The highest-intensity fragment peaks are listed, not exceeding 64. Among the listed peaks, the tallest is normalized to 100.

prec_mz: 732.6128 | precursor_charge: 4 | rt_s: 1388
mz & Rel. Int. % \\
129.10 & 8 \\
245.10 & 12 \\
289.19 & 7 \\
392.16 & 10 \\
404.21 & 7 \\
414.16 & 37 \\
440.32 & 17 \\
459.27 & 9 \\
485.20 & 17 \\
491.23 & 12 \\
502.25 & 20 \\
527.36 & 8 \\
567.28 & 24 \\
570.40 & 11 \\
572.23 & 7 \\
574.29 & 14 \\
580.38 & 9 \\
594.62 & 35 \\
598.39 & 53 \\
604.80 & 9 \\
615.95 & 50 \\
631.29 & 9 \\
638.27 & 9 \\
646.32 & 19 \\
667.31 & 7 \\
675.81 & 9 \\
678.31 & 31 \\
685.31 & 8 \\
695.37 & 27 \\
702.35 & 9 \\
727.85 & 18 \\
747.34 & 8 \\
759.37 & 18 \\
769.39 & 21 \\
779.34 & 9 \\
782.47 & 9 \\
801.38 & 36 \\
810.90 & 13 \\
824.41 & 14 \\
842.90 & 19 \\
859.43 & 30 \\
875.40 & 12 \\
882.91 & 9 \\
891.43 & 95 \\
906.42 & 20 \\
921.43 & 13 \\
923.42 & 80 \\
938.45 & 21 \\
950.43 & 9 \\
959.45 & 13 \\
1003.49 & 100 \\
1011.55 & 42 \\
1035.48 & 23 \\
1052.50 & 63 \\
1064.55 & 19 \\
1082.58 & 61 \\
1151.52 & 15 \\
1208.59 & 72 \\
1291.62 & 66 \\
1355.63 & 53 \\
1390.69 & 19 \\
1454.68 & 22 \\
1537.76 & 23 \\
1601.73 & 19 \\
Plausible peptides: {"KVVISAPSNDAPM(ox)FVM(ox)GVNNEKYDAAK": 0.99}
Molecular formula: C127H203N33O42S2
Mass error: +0.6 ppm
Matched intensity: 73%
Backbone bonds with an ion: 17 of 26
Neutral mass: 2926.422 Da
Order not shown by the fragments: K1-I4, P7-S8, N9-D10, P12-M13, G17-V18, A25-K27
Identified fragments:
129.10 → y1-18
245.10 → int. PM(ox)
289.19 → y3
392.16 → int. PM(ox)F
404.21 → y4
414.16 → int. PSND
440.32 → b4
485.20 → int. PSNDA
491.23 → int. PM(ox)FV
527.36 → b5
567.28 → y5
570.40 → a6
580.38 → b6-18
598.39 → b6
604.80 → y11(2+)
615.95 → y16(3+)
638.27 → int. PM(ox)FVM(ox)
646.32 → y12-64(2+)
678.31 → y12(2+)
695.37 → y6
727.85 → y13(2+)
769.39 → y14-64(2+)
782.47 → b8
801.38 → y14(2+)
824.41 → y7
891.43 → y16-64(2+)
921.43 → y8-17
923.42 → y16(2+)
938.45 → y8
950.43 → y17-17(2+)
1011.55 → b10
1035.48 → y9-17
1052.50 → y9
1082.58 → b11
1208.59 → y11
1291.62 → y12-64
1355.63 → y12
1390.69 → y13-64
1454.68 → y13
1537.76 → y14-64

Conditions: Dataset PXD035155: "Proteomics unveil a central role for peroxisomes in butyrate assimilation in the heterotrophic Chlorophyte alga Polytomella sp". In terms of species, the sample is from Polytomella sp. SAG 198.80. Conditions of this sample: strain: SAG 198.80; material: cells; medium: HBP medium with butyrate (1 gC/L); time: exponential growth phase. Protease used: trypsin. Mass spectrometer used: Q Exactive HF.